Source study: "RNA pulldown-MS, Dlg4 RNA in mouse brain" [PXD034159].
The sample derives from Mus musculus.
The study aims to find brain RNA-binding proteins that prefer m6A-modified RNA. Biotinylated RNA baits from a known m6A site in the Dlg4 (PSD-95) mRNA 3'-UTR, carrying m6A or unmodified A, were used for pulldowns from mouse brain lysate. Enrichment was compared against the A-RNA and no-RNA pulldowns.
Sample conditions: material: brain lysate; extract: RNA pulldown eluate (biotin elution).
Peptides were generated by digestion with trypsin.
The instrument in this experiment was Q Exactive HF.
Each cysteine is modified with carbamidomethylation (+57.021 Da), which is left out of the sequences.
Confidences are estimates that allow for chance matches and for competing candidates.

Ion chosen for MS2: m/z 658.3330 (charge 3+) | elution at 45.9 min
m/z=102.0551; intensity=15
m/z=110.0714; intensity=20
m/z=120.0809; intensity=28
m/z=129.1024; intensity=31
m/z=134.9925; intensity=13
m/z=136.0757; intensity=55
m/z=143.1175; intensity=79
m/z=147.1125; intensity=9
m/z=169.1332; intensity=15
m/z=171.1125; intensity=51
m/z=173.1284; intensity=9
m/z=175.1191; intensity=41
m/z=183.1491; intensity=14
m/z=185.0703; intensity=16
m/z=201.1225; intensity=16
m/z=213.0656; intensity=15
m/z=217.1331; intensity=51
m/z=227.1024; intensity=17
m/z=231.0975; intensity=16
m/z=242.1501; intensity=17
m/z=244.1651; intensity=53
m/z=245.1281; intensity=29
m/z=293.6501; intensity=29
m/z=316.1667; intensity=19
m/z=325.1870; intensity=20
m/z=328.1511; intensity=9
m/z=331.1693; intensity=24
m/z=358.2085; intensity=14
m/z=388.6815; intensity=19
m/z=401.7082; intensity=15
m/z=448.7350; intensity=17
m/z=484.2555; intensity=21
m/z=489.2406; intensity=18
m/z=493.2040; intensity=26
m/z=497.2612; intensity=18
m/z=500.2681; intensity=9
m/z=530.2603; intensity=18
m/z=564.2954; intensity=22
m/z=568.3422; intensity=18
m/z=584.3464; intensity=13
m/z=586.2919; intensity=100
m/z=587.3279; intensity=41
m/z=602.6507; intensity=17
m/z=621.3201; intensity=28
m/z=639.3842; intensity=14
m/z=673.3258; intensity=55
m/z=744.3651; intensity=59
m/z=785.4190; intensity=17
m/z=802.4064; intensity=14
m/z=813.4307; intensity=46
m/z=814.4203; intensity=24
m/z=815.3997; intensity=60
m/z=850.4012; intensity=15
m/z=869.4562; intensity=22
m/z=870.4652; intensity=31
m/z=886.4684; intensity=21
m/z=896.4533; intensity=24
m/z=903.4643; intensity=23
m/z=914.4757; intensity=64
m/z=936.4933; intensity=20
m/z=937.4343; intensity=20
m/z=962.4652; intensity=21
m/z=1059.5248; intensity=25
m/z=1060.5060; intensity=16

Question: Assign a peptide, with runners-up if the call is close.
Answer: RPVSFPETPFAASPAGADR
Match confidence: 0.99

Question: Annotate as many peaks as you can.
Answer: y6 at 586.2919, b8 at 914.4757, y9 at 815.3997, y8 at 744.3651, y7 at 673.3258, b7 at 813.4307, b5 at 587.3279, y1 at 175.1191, y6²⁺ at 293.6501, y5²⁺ at 245.1281, imm(F) at 120.0809, y11 at 1059.5248, b8-H2O at 896.4533, y10 at 962.4652, internal PFA at 316.1667, y5 at 489.2406, b9-H2O²⁺ at 497.2612, y11²⁺ at 530.2603, b8-H2O²⁺ at 448.7350, internal PE at 227.1024, internal ET at 231.0975, imm(E) at 102.0551, internal PET at 328.1511

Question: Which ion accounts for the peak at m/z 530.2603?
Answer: m/z 530.2603 is due to y11²⁺, that is, the last 11 residues (PFAASPAGADR), charge 2+.

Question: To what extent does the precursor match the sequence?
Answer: With a calculated m/z of 658.3340, the error comes to -1.6 ppm.

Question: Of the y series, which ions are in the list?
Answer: y1, y5, y6, y7, y8, y9, y10 and y11.